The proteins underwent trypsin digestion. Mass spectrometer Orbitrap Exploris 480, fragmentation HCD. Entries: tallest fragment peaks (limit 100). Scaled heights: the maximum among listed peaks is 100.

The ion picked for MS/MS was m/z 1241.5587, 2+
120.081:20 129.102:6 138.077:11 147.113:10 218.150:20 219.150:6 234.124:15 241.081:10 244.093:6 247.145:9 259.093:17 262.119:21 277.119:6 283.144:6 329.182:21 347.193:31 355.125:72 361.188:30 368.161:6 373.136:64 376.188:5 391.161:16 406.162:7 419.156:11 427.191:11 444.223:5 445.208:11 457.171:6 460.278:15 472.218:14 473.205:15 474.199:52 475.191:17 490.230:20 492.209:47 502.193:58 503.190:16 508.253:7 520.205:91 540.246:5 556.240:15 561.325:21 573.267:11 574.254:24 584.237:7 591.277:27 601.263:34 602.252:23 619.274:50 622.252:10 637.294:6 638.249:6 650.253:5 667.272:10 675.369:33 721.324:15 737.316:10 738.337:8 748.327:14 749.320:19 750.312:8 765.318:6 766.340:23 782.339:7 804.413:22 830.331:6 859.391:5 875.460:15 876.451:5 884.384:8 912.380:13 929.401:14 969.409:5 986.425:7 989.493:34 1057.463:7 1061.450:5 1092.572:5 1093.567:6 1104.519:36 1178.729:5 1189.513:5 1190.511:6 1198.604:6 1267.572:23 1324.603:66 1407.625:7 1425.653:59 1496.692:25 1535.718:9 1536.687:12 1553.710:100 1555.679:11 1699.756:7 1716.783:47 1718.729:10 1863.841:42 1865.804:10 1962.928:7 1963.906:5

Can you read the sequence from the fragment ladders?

Precursor record: m/z 1241.5587 | charge 2+ | neutral mass 2481.103 Da.

y series, read from the C-terminus, starting from water plus a proton (19.018):
y1 147.113: +128.095 = K
y2 218.150: +71.037 = A
y3 347.193: +129.043 = E
y4 460.278: +113.085 = L/I
y5 561.325: +101.047 = T
y6 675.369: +114.044 = N
y7 804.413: +129.044 = E
y9 989.493: +185.080 = tentatively A + N, or G + Q, order unknown
y10 1104.519: +115.026 = D
y11 1267.572: +163.053 = Y
y12 1324.603: +57.031 = G
y13 1425.653: +101.050 = T
y14 1496.692: +71.039 = A
y15 1553.710: +57.018 = G
y16 1716.783: +163.073 = Y
y17 1863.841: +147.058 = F
y18 1962.928: +99.087 = V
From the final y ion to the whole peptide (MH+): 519.18 = an unassigned stretch

For the b series, read from the N-terminus and start from a proton (1.007):
b2 259.093: +258.086 = possibly E + E
b3 373.136: +114.043 = N
b4 520.205: +147.069 = F
b5 619.274: +99.069 = V
b6 766.340: +147.066 = F
b7 929.401: +163.061 = Y
b8 986.425: +57.024 = G
b9 1057.463: +71.038 = A

Reading, N- to C-terminus: [258.086]NFVFYGATGYD[185.080]ENTLEAK (unresolved stretches are given as masses). L is written for L/I.

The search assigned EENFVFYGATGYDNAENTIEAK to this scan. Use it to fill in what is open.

258.086 = EE (calculated 258.085)
185.080 = NA (calculated 185.080)
The whole peptide comes to 2481.097 Da, against 2481.103 measured.

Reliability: confident, 99%
Assigned peaks:
147.113 → y1
218.150 → y2
347.193 → y3
460.278 → y4
561.325 → y5
675.369 → y6
804.413 → y7
989.493 → y9
1104.519 → y10
1267.572 → y11
1324.603 → y12
1425.653 → y13
1496.692 → y14
1553.710 → y15
1716.783 → y16
1863.841 → y17
1962.928 → y18
259.093 → b2
373.136 → b3
520.205 → b4
619.274 → b5
766.340 → b6
929.401 → b7
986.425 → b8
1057.463 → b9
129.102 → y1-H2O
329.182 → y3-H2O
1536.687 → y15-NH3
1699.756 → y16-NH3
241.081 → b2-H2O
355.125 → b3-H2O
502.193 → b4-H2O
601.263 → b5-H2O
602.252 → b5-NH3
748.327 → b6-H2O
749.320 → b6-NH3
912.380 → b7-NH3
969.409 → b8-NH3
492.209 → a4
591.277 → a5
219.150 → internal FV-CO
234.124 → internal NF-CO
244.093 → internal EN
247.145 → internal FV
262.119 → internal NF
361.188 → internal NFV
368.161 → internal FYG
391.161 → internal ENF
490.230 → internal ENFV
508.253 → internal NFVF
120.081 → imm F